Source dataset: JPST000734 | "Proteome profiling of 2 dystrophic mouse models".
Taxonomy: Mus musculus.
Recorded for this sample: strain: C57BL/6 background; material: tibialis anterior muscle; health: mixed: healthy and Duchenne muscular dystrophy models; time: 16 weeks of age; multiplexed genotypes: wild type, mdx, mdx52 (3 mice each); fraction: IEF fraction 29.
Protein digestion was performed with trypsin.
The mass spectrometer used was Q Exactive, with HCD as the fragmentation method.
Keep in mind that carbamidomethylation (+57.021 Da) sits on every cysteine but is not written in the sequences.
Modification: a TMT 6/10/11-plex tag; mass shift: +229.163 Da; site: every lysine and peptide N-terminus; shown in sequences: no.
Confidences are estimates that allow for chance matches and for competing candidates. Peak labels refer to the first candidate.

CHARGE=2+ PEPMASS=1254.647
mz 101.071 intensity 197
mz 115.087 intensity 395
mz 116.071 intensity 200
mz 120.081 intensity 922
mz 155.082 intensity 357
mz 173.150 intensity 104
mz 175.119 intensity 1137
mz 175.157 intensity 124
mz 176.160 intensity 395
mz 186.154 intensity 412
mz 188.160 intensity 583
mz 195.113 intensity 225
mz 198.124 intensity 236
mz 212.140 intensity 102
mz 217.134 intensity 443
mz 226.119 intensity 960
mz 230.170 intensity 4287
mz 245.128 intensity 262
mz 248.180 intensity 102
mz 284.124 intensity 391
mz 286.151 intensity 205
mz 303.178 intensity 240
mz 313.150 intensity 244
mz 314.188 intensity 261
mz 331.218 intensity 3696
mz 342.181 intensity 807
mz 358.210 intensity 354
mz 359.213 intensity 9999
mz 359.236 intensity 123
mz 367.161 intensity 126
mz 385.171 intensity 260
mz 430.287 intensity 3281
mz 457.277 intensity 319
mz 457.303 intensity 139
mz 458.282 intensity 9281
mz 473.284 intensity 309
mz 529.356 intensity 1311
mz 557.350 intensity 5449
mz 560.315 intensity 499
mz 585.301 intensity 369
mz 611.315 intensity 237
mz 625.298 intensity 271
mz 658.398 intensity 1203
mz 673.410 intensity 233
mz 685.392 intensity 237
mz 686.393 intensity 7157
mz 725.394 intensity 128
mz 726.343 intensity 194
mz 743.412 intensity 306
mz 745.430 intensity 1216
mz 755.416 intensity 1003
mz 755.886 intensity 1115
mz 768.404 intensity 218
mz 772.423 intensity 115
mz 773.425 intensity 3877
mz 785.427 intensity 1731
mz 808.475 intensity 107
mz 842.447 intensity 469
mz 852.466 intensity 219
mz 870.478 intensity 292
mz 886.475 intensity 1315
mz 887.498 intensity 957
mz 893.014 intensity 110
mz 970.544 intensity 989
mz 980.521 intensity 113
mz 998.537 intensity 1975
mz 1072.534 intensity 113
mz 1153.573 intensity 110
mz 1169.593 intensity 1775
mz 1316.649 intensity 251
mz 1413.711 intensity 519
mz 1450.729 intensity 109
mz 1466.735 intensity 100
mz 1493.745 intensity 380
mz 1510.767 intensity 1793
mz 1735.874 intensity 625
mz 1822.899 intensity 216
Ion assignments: b1 (359.21), b2 (458.28), b4 (686.39), b3 (557.35), cleaved tag (230.17), b5 (773.43), a1 (331.22), a2 (430.29), b7 (998.54), y14 (1510.77), y11 (1169.59), y7 (785.43), y8 (886.48), a3 (529.36), a5 (745.43), a4 (658.40), y1 (175.12), y14(2+) (755.89), b5-H2O (755.42), a7 (970.54), internal-PQ (226.12), F immonium (120.08), internal-PPF (342.18), y16 (1735.87), y13 (1413.71), y5 (560.32), internal-PF-CO (217.13), internal-PGE (284.12), y14-NH3 (1493.75), y11(2+) (585.30), internal-PG (155.08), y4 (473.28), b6 (870.48), internal-PPFPGE (625.30), internal-PF (245.13), internal-PGET (385.17), y12 (1316.65), internal-SPQ (313.15), y2 (303.18), internal-PQSGLQ (611.32), internal-PQ-CO (198.12), internal-PP (195.11), b6-H2O (852.47), y7-NH3 (768.40), y17 (1822.90), y2-NH3 (286.15), Q immonium (101.07), b7-H2O (980.52), y10 (1072.53)
Top candidate: EVVESPQPPFPGETPQSGLQR
Estimated probability: 99%
Theoretical neutral mass: 2507.2859 Da; Explained intensity: 91%; Backbone bonds with an ion: 17 of 20; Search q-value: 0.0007; Protein: SH3 and cysteine-rich domain-containing protein 3 (Stac3, Q8BZ71); Residues: 5-25; Taxon: Mus musculus; Measured neutral mass: 2507.279 Da